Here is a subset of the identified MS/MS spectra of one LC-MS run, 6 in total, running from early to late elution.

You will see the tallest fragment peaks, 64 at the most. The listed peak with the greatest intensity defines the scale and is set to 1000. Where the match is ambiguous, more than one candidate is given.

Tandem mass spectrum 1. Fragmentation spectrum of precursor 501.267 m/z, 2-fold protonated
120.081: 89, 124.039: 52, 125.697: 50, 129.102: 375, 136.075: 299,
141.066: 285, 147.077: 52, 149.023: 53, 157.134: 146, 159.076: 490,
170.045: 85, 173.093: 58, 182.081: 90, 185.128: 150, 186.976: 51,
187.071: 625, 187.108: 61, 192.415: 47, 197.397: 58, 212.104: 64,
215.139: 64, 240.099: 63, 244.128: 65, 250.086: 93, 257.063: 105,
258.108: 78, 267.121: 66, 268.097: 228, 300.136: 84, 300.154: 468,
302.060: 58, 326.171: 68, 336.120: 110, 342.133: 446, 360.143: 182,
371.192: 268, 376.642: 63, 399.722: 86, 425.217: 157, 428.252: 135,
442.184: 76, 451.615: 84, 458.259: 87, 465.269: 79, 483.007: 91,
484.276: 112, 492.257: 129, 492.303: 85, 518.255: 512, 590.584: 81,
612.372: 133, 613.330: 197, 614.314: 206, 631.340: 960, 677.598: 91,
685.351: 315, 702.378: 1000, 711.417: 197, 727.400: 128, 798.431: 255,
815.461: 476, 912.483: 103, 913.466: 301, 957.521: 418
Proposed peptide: GELAIKDANA (99%)
Monoisotopic mass: 1000.5189 Da; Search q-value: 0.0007; Precursor neutral mass: 1000.519 Da
Peak labels: y7 = 702.378 | y6 = 631.340 | b2 = 187.071 | y5 = 518.255 | a2 = 159.076 | y8 = 815.461 | b3 = 300.154 | y7-NH3 = 685.351 | b4 = 371.192 | b8 = 798.431 | y6-NH3 = 614.314 | y6-H2O = 613.330 | int LA = 185.128 | int LA-CO = 157.134 | int AIKD = 428.252 | b6 = 612.372 | precursor-H2O²⁺ = 492.257 | b7 = 727.400 | b5 = 484.276 | b9 = 912.483 | b8²⁺ = 399.722 | y3-NH3 = 258.108 | int KD = 244.128

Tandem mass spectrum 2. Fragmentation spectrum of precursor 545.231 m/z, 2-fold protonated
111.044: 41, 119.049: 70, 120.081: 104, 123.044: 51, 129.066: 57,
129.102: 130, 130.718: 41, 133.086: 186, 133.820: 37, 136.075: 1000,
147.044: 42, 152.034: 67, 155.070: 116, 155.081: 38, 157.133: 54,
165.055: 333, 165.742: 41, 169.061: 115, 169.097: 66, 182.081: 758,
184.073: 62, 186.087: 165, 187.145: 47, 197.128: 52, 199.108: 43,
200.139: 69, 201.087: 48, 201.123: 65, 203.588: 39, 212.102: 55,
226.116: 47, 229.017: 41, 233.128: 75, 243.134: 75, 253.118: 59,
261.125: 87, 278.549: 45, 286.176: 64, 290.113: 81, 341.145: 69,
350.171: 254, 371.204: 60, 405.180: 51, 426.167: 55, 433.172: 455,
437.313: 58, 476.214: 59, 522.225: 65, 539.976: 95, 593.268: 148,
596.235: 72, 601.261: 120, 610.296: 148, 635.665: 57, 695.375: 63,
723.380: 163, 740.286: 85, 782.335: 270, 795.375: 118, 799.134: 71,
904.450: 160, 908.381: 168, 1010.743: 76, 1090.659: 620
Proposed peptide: GSYPYGDPAY (99%)
Monoisotopic mass: 1088.4451 Da; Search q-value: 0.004; Precursor neutral mass: 1088.447 Da
Peak labels: immonium Y = 136.075 | y1 = 182.081 | int PYGD = 433.172 | y7 = 782.335 | y3 = 350.171 | b9 = 908.381 | int PYGDPA = 601.261 | b7 = 740.286 | b3-H2O = 290.113 | int GDPA = 341.145 | y5 = 522.225 | y2 = 253.118 | b4 = 405.180

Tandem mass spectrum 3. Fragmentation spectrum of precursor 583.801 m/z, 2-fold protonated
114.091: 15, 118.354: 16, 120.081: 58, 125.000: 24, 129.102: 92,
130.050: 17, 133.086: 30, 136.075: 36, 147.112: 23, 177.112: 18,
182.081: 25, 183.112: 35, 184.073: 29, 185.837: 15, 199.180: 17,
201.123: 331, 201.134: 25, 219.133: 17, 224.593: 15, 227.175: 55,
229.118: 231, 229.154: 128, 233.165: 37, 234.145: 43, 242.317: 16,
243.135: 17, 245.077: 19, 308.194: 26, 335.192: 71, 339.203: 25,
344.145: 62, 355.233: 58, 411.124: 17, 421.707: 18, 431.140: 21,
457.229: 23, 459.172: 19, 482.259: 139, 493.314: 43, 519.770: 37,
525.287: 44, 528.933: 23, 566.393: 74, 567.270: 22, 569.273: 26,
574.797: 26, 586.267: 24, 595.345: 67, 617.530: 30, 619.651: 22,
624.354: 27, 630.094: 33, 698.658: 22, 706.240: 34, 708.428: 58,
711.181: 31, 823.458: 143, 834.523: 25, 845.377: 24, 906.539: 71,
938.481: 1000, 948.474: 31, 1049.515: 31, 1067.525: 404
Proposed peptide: VEDDLIFTSK (99%)
Monoisotopic mass: 1165.5867 Da; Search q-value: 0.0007; Precursor neutral mass: 1165.587 Da
Peak labels: y8 = 938.481 | y9 = 1067.525 | a2 = 201.123 | b2 = 229.118 | y7 = 823.458 | y4 = 482.259 | y1-H2O = 129.102 | y3 = 335.192 | y5 = 595.345 | b3 = 344.145 | y6 = 708.428 | immonium F = 120.081 | int LI = 227.175 | y2 = 234.145 | y9-H2O = 1049.515 | precursor-H2O²⁺ = 574.797 | y1 = 147.112 | int DDLI = 457.229 | int ED = 245.077 | b4 = 459.172 | int LI-CO = 199.180

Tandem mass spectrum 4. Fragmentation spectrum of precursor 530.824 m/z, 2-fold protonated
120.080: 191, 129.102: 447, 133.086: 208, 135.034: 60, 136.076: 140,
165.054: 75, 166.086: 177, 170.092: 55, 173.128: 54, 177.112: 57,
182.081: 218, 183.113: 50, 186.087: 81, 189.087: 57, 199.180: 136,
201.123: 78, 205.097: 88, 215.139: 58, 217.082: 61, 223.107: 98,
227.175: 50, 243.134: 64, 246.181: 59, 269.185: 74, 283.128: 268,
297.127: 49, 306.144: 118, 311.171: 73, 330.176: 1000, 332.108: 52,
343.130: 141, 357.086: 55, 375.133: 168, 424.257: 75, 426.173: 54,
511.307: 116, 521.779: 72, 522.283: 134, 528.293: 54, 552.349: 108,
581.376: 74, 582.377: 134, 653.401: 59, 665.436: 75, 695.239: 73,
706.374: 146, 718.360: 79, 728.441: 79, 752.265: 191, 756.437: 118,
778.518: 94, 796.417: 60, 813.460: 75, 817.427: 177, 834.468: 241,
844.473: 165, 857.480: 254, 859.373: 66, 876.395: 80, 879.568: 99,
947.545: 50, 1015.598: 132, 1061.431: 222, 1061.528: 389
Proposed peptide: LLKPGGVLTY (99%)
Monoisotopic mass: 1059.6328 Da; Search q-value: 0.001; Precursor neutral mass: 1059.633 Da
Peak labels: y2 = 283.128 | y8 = 834.468 | y1 = 182.081 | y7 = 706.374 | immonium Y = 136.076 | a2 = 199.180 | b9 = 879.568 | b8 = 778.518 | b7 = 665.436 | y9 = 947.545 | b2 = 227.175

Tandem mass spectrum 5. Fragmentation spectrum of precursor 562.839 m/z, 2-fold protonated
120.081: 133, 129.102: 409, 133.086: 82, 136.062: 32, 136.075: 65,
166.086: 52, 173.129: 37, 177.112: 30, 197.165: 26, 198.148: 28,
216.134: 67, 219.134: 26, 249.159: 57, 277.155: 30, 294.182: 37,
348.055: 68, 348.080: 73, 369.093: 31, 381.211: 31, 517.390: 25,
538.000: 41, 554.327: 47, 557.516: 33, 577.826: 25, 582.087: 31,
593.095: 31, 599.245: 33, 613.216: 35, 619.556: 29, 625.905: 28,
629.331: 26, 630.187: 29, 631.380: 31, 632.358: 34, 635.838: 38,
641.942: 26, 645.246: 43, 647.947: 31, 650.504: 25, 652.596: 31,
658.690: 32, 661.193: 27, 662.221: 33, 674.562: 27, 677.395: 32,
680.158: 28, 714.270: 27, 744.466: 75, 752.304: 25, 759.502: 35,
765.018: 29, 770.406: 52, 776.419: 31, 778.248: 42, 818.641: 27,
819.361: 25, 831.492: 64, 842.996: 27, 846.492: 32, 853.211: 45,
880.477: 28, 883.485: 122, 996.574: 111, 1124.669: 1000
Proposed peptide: KLIEFLSKF (99%)
Monoisotopic mass: 1123.6641 Da; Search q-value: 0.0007; Precursor neutral mass: 1123.663 Da
Peak labels: precursor = 1124.669 | immonium F = 120.081 | y7 = 883.485 | y8 = 996.574 | b6 = 744.466 | b7 = 831.492 | y6 = 770.406 | y1 = 166.086 | precursor-NH3²⁺ = 554.327 | y2 = 294.182 | b5 = 631.380 | y3 = 381.211 | y2-NH3 = 277.155

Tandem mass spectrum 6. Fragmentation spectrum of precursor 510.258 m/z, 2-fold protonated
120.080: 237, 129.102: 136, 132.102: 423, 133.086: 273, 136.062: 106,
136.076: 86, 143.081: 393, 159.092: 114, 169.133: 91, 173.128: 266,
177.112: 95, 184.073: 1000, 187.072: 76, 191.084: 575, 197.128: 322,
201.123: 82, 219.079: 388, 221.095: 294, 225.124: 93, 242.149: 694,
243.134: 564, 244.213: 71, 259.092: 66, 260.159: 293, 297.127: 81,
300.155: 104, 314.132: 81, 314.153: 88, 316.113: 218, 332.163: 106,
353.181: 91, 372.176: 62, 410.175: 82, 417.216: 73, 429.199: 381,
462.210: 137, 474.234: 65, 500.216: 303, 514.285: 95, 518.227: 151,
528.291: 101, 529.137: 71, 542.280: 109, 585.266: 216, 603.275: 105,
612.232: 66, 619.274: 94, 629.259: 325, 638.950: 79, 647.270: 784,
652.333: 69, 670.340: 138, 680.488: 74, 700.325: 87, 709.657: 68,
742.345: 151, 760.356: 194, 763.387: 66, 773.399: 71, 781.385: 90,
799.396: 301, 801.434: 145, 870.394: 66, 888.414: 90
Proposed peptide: SMLGEEIQL (99%)
Monoisotopic mass: 1018.5005 Da; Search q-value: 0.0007; Precursor neutral mass: 1018.501 Da
Peak labels: b6 = 647.270 | y2-H2O = 242.149 | a2 = 191.084 | y2-NH3 = 243.134 | y1 = 132.102 | b2 = 219.079 | int LGEE = 429.199 | b6-H2O = 629.259 | b5-H2O = 500.216 | y2 = 260.159 | int GEE = 316.113 | b7 = 760.356 | b7-H2O = 742.345 | b5 = 518.227 | y7 = 801.434 | y6-H2O = 670.340 | b3 = 332.163 | int LGE = 300.155 | a6 = 619.274 | b8 = 888.414 | b3-H2O = 314.153 | b8-H2O = 870.394 | int EEI = 372.176

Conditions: The sample material stems from Homo sapiens. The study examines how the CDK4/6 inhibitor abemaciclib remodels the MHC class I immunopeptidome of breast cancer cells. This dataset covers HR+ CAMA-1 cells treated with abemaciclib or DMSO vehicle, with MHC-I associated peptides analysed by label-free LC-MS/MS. Experimental condition: strain: CAMA-1; material: cell line; health: breast adenocarcinoma (HR+); treatment: abemaciclib. No protease was added before measurement. Measurements were performed with LTQ FT as the instrument.